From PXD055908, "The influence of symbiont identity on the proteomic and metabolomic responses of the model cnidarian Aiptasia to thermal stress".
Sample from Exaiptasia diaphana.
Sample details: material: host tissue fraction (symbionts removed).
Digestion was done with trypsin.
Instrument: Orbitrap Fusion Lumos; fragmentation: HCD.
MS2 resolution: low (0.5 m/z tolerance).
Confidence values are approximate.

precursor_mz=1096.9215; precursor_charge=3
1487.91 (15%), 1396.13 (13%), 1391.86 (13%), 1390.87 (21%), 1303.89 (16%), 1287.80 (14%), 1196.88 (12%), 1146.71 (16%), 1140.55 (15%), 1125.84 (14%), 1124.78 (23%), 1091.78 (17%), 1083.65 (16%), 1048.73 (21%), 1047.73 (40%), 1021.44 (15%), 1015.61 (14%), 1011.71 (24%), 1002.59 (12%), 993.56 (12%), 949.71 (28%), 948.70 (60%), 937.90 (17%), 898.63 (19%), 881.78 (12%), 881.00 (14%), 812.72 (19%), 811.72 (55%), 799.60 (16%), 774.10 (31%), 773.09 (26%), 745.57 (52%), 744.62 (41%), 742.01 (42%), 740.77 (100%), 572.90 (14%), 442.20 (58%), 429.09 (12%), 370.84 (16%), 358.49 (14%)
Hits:
1) LDQAAGKDVLLYQLSEGPPFVVHAPTGPVNR | 0.99
Mods: none
Theoretical neutral mass: 3287.7303 Da
Protein: Cytosol aminopeptidase domain-containing protein (A0A913X1F1)
Residues: 55-85
Taxon: Exaiptasia diaphana
Precursor neutral mass: 3287.743 Da
Marked peaks: 370.84 y(7)^2; 740.77 y(7); 744.62 y(14)^2; 773.09 y(15)^2; 799.60 b(8) or b(15)-H2O^2; 811.72 y(8); 812.72 y(8) iso1; 881.00 y(17)^2; 898.63 b(9); 937.90 y(18)^2; 948.70 y(9); 949.71 y(9) iso1; 1011.71 b(10); 1047.73 y(10); 1048.73 y(10) iso1; 1124.78 b(11); 1125.84 b(11) iso1; 1146.71 y(11); 1287.80 b(12); 1390.87 y(13); 1391.86 y(13) iso1; 1396.13 y(26)^2; 1487.91 y(14)